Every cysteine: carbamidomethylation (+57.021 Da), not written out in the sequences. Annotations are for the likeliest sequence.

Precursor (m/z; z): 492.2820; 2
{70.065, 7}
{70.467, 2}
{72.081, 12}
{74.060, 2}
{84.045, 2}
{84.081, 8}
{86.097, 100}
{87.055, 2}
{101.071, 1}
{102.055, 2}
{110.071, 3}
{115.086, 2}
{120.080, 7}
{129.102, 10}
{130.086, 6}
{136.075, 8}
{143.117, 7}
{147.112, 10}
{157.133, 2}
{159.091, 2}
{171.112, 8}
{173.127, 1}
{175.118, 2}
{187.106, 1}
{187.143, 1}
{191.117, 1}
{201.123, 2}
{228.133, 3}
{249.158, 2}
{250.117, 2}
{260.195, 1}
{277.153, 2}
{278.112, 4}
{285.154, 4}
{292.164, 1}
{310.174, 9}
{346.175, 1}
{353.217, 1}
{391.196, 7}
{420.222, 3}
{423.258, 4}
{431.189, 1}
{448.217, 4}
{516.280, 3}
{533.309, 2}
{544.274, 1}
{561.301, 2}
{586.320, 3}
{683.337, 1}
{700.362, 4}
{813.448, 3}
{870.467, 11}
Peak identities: 84.081 is imm K-NH3, 86.097 is imm L/I, 87.055 is imm N, 129.102 is y(1)-H2O, 130.086 is y(1)-NH3, 136.075 is imm Y, 143.117 is a(2), 147.112 is y(1), 171.112 is b(2), 228.133 is internal LN, 249.158 is internal YL-CO, 250.117 is internal NY-CO, 277.153 is internal YL, 278.112 is internal NY, 285.154 is y(4)-NH3 2+, 292.164 is y(2)-H2O, 310.174 is y(2), 391.196 is internal LNY, 423.258 is y(3), 448.217 is internal GLNY, 533.309 is a(5), 544.274 is b(5)-NH3, 561.301 is b(5), 586.320 is y(4), 683.337 is y(5)-NH3, 700.362 is y(5), 813.448 is y(6), 870.467 is y(7)
Best candidate: LGLNYLYK
Est. probability: 99%
Alternatives: none
Formula: C48H74N10O12
Theoretical neutral mass: 982.5488 Da
Explained intensity: 78%
Bonds covered: 7 of 7
Residues whose order the peaks leave open: none

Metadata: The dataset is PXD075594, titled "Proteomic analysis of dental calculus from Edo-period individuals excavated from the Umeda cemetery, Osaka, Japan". Calculus (<10 mg) decalcified with EDTA (Tryps-IN protocol); EDTA supernatant and washed pellet fractions digested with trypsin and Lys-C, C18 StageTip cleanup; LC-MS/MS on Orbitrap Q Exactive Plus. Sample conditions: organism: Homo sapiens; material: dental calculus (archaeological). Protease for the digest: trypsin. Mass spectrometer: Q Exactive Plus. Fragmentation method: HCD.